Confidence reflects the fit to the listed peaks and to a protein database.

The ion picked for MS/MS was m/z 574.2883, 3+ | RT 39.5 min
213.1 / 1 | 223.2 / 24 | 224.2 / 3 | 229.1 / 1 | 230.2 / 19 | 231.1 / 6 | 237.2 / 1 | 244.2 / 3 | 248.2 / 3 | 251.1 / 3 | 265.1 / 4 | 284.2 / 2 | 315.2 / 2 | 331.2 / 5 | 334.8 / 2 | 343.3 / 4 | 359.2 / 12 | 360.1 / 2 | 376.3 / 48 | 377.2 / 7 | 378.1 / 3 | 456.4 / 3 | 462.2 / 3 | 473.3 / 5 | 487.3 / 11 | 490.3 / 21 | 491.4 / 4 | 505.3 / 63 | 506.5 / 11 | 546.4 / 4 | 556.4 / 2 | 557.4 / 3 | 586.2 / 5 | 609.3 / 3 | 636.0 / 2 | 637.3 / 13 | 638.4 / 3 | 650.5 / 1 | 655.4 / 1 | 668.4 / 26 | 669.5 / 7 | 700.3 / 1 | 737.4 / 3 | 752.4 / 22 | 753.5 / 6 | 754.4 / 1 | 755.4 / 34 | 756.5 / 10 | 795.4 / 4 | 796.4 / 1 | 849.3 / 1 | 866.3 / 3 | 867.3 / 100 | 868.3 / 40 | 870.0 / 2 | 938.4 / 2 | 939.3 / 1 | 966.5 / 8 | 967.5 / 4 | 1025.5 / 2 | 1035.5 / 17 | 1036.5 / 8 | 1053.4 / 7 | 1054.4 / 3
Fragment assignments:
- 376.3: y1
- 505.3: y2
- 668.4: y3
- 334.8: y3^2+
- 755.4: y4
- 359.2: b1
- 490.3: b2
- 637.3: b3
- 752.4: b4
- 867.3: b5
- 966.5: b6
- 1053.4: b7
- 487.3: y2-H2O
- 737.4: y4-H2O
- 1035.5: b7-H2O
- 331.2: a1
- 462.2: a2
- 609.3: a3
- 360.1: b1 M+1
- 377.2: y1 M+1
- 491.4: b2 M+1
- 506.5: y2 M+1
- 638.4: b3 M+1
- 669.5: y3 M+1
- 753.5: b4 M+1
- 756.5: y4 M+1
- 868.3: b5 M+1
- 967.5: b6 M+1
- 1036.5: b7-H2O M+1
- 1054.4: b7 M+1
Top hit: (tmt)-EMFDDVSYEK(tmt)
Conf.: very strong, 99%
Formula: C71[13C]8H119N13[15N]2O25S | Calculated mass: 1719.8431 Da | Intensity explained: 80% | Cleavages seen: 9 of 9 | Order not shown by the fragments: none

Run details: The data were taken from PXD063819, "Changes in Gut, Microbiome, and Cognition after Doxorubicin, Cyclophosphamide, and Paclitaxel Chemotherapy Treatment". The sample was sourced from Mus musculus. Proteolytic enzyme: trypsin. The instrument in this experiment was Orbitrap Eclipse. Expect fragment mass errors of up to 0.5 m/z.